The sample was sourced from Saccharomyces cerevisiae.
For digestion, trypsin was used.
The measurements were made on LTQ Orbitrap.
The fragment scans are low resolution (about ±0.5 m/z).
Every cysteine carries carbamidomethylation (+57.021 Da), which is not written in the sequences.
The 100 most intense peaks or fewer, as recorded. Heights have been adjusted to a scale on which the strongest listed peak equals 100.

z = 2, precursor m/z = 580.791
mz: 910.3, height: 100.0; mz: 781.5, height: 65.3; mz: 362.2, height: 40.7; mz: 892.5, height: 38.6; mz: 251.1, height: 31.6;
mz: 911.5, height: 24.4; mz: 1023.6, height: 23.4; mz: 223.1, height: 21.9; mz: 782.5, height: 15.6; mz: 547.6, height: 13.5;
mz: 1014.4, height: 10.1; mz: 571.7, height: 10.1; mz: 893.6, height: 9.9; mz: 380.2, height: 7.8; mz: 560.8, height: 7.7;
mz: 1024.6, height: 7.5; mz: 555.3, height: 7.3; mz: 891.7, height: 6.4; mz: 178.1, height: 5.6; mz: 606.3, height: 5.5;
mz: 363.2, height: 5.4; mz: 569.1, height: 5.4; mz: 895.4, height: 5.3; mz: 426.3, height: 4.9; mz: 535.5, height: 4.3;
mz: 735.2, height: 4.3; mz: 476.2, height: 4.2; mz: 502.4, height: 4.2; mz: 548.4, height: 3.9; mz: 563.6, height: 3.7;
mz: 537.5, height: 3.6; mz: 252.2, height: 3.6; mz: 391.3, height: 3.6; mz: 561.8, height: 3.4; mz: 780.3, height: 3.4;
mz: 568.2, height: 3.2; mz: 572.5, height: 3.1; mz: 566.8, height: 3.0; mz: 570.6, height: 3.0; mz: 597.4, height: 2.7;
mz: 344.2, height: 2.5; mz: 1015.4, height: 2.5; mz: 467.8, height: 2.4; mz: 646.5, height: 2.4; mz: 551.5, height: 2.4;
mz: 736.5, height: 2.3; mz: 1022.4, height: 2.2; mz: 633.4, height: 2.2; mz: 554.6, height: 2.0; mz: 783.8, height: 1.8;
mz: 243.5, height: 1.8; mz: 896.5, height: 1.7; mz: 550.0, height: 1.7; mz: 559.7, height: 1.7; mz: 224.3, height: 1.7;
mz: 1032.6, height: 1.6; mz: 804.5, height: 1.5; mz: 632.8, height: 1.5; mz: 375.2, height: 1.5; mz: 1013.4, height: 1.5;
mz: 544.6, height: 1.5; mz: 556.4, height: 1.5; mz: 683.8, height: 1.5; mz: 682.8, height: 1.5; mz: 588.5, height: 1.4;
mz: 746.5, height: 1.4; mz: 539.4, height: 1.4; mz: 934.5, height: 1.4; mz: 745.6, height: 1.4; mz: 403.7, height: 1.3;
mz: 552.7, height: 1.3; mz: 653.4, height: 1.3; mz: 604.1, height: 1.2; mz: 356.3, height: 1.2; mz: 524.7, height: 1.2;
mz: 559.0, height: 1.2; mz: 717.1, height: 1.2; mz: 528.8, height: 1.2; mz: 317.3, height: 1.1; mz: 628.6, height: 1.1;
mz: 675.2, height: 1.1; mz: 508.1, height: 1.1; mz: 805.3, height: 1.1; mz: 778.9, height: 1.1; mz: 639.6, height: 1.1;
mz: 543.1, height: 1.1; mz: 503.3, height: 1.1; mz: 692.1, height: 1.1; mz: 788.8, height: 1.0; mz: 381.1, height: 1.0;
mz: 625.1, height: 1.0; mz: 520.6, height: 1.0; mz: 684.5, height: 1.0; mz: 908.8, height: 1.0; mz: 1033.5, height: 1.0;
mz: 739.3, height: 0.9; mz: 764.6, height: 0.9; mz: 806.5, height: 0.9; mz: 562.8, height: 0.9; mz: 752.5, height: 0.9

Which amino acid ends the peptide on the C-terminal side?
Lysine (K)

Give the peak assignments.
  426.3 y3
  555.3 y4
  781.5 y6
  391.3 y6++
  910.3 y7
  1023.6 y8
  251.1 b2
  380.2 b3
  606.3 b5
  735.2 b6
  895.4 b7
  362.2 b3-H2O
  223.1 a2
  571.7 precursor-H2O++
  363.2 b3-H2O isotope
  381.1 b3 isotope
  556.4 y4 isotope
  782.5 y6 isotope
  896.5 b7 isotope
  911.5 y7 isotope
  1024.6 y8 isotope

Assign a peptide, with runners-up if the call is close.
  HIEPEECLK(+6) - 99%

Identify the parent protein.
Adenine deaminase (AAH1, P53909), residues 146 to 154.

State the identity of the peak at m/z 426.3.
The annotation at m/z 426.3 is y3, which stands for the last 3 residues (CLK), charge 1+.